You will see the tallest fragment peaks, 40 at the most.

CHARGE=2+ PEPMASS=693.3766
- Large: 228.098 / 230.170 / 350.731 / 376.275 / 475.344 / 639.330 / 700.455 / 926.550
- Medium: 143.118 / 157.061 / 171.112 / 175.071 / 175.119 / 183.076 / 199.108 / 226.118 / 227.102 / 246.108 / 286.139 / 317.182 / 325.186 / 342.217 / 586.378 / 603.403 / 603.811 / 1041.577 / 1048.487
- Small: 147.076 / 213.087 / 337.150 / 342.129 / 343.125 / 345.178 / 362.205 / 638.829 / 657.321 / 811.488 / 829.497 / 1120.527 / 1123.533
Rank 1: SSAVDPEPQVK[TMT6plex]
Assignment confidence: 99%
Next best: none close
Mods: a TMT 6/10/11-plex tag on K11 | Explained intensity: 79% | Backbone bonds with an ion: 9 of 10 | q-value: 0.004 | Precursor neutral mass: 1384.739 Da | Order taken from the database: none
Fragment matches: {"143.12": "internal AV-CO", "147.08": "a2", "157.06": "b2-H2O", "171.11": "internal AV", "175.07": "b2", "199.11": "internal PE-CO", "213.09": "internal DP", "226.12": "internal PQ", "227.10": "internal PE", "228.10": "b3-H2O", "230.17": "tag ion", "246.11": "b3", "286.14": "internal AVD", "317.18": "a4", "325.19": "internal PQV", "342.13": "internal DPE", "345.18": "b4", "376.28": "y1", "475.34": "y2", "586.38": "y3-NH3", "603.40": "y3", "700.46": "y4", "811.49": "y5-H2O", "829.50": "y5", "926.55": "y6", "1041.58": "y7"}

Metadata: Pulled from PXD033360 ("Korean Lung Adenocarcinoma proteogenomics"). This one is from Homo sapiens. Experimental condition: material: lung tissue; clinical group: never-smoker lung adenocarcinoma without EGFR or ALK alteration; extract: tryptic peptides, high-pH reversed-phase fraction, global proteome; fraction: 1. Digestion enzyme: trypsin. Acquisition details: instrument Q Exactive, fragmentation HCD.